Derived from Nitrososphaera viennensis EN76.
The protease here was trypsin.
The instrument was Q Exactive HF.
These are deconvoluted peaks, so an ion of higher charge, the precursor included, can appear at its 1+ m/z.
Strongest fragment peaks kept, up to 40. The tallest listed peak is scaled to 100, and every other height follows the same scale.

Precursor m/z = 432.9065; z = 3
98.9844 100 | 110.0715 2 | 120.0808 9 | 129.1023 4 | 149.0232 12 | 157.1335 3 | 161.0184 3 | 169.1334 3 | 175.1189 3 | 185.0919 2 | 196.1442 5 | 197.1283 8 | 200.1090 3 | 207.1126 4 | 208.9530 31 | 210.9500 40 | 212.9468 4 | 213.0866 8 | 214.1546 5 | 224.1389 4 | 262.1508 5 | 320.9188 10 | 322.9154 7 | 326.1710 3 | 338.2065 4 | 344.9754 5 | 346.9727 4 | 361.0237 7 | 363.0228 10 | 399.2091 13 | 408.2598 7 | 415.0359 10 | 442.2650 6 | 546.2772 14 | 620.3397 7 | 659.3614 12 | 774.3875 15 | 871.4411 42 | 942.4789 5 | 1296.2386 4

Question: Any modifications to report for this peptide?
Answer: No, there is none to report.

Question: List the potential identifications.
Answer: QLLAPDLFHSR [99%]

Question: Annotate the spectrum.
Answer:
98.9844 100 none | 110.0715 2 imm. H | 120.0808 9 imm. F | 129.1023 4 none | 149.0232 12 none | 157.1335 3 none | 161.0184 3 none | 169.1334 3 none | 175.1189 3 y1 | 185.0919 2 none | 196.1442 5 none | 197.1283 8 none | 200.1090 3 y3^2+ | 207.1126 4 none | 208.9530 31 none | 210.9500 40 none | 212.9468 4 none | 213.0866 8 none | 214.1546 5 a2 | 224.1389 4 b2-H2O | 262.1508 5 y2 | 320.9188 10 none | 322.9154 7 none | 326.1710 3 int. PDL | 338.2065 4 b3-NH3 | 344.9754 5 none | 346.9727 4 none | 361.0237 7 none | 363.0228 10 none | 399.2091 13 y3 | 408.2598 7 b4-H2O | 415.0359 10 none | 442.2650 6 none | 546.2772 14 y4 | 620.3397 7 b6-H2O | 659.3614 12 y5 | 774.3875 15 y6 | 871.4411 42 y7 | 942.4789 5 y8 | 1296.2386 4 none

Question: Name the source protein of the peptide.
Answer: Peptidase (NVIE_027700, A0A060HUE1), residues 114 to 124.

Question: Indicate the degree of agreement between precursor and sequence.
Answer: Theory gives m/z 432.9068; the error is then -0.7 ppm.

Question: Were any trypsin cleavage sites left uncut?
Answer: The peptide contains none.